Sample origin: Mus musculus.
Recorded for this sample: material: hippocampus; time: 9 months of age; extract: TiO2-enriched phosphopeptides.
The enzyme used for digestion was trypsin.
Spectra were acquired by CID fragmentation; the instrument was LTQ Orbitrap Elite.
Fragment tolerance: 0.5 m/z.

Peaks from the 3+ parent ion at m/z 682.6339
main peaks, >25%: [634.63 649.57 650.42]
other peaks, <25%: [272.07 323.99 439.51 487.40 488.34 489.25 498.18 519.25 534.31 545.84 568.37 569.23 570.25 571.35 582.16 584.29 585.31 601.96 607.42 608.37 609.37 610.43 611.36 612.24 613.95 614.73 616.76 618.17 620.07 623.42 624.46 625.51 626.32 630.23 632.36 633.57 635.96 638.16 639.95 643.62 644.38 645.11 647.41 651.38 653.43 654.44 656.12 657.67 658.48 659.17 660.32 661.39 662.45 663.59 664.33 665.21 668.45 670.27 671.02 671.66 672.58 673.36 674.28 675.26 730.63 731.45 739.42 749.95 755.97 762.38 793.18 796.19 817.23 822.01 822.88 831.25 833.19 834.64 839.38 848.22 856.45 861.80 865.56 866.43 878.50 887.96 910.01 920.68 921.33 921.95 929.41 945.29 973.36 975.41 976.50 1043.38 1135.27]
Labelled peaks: y2 = 272.07 | b10-H3PO4 2+ = 487.40 | y9 2+ = 488.34 | y4 = 498.18 | b12-H3PO4 2+ = 584.29 | y17 3+ = 620.07 | b12 2+ = 633.57 | precursor-H3PO4 3+ = 649.57 | y15 2+ = 822.01 | y16 2+ = 865.56 | y8 = 878.50 | y9 = 975.41 | y9 13C = 976.50
Proposed sequence: STQSGSERAS[Phospho]PPPDAPEPR
P(correct): 98%
Modifications: phosphorylation on S10
Theoretical neutral mass: 2044.8851 Da
Error: -2.6 ppm
Intensity explained: 28%
Taxon: Mus musculus
Residues whose order the peaks leave open: S1-T2, G5-S10, P13-A15, P16-E17, P18-R19